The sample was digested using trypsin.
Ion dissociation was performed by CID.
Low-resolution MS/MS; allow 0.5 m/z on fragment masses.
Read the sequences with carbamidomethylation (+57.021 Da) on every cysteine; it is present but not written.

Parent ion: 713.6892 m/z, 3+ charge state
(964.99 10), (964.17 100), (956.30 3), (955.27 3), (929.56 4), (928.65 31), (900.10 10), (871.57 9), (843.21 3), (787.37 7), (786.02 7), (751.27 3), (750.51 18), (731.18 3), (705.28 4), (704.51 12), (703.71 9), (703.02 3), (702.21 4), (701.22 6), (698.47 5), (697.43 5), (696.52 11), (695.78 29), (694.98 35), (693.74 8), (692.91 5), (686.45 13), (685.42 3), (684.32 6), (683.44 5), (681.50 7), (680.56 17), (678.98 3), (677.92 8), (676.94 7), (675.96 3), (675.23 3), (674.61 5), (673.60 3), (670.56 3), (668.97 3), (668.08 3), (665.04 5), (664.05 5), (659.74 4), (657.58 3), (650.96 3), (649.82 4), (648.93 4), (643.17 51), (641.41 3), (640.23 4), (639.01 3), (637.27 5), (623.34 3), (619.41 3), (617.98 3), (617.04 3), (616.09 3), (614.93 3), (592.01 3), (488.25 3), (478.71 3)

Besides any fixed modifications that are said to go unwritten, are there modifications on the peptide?
None to report.

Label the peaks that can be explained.
488.25: y5 | 787.37: y8 +PSD | 686.45: y14++ | 750.51: y16++ +GA | 871.57: y19++ +GNA | 900.10: y20++ +G | 928.65: y21++ +G | 964.17: y22++ +A | 643.17: y22+++

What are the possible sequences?
VLAGGGNAGAGGDVQKPSDQGAGR
Certainty: very strong, 99%

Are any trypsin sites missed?
It has none.

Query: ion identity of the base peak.
Peak at m/z 964.17, assigned y22++: the last 22 residues (AGGGNAGAGGDVQKPSDQGAGR), charge 2+.